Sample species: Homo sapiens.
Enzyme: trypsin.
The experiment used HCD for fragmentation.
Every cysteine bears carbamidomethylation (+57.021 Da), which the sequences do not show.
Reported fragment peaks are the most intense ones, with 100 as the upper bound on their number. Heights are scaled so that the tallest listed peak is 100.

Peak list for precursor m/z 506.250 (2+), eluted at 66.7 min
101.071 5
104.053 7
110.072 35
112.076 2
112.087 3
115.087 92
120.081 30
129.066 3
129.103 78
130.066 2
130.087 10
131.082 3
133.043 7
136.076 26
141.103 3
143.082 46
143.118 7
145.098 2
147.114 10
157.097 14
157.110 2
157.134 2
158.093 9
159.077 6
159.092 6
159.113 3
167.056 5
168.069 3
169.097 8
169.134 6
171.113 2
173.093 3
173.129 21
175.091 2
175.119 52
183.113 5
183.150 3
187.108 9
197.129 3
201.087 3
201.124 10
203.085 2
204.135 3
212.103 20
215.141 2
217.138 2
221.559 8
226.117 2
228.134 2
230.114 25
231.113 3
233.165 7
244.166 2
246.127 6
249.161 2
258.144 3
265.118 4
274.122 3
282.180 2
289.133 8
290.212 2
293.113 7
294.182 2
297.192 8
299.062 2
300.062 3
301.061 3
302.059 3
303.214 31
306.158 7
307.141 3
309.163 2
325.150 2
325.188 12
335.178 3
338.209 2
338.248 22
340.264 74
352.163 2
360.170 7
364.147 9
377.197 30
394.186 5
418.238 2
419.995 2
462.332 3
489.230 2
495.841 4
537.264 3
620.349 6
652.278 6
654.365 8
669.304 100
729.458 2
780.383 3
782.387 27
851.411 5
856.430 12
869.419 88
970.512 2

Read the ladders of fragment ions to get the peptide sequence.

The precursor m/z of 506.250 at charge 2+ translates to a neutral mass of 1010.485 Da.

y ladder as read from the C-terminus, with water plus a proton (19.018) as the base:
y1 175.119: +156.101 = R
y2 306.158: +131.039 = M
y3 377.197: +71.039 = A
y5 669.304: +292.107 = maybe E + Y; order not shown
y6 782.387: +113.083 = L/I
y7 869.419: +87.032 = S
MH+ - last y ion: 142.07 = possibly A + A

b-ion series, N-terminus onward, starting at 1.007 (a proton):
b(n) 143.082: +142.075 = possibly A + A
b(n) 230.114: +87.032 = S

Putting the steps together: [142.075 Da]SL[292.107 Da]AMR. This is not a full sequence. Mass does not tell L from I, so L stands for either.

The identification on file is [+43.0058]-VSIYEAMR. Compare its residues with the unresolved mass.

The gap of 142.075 is [+43.0058]-V, calculated 142.074.
The gap of 292.107 is YE, calculated 292.106.
Calculated mass 1010.486 Da; observed 1010.485 Da.

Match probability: 99%
Fragment ions:
  669.304 y5
  115.087 a1
  869.419 y7
  175.119 y1
  143.082 b1
  377.197 y3
  782.387 y6
  136.076 immonium Y
  230.114 b2
  173.129 internal SI-28
  212.103 b2-18
  325.188 b3-18
  201.124 internal SI
  158.093 y1-17
  289.133 y2-17
  293.113 internal YE
  360.170 y3-17
  306.158 y2
  104.053 immonium M
  652.278 y5-17
  851.411 y7-18
  183.113 internal SI-18
  265.118 internal YE-28
  201.087 internal EA
  112.087 immonium R-17
  173.093 internal EA-28
  157.110 y1-18
  203.085 internal AM
  175.091 internal AM-28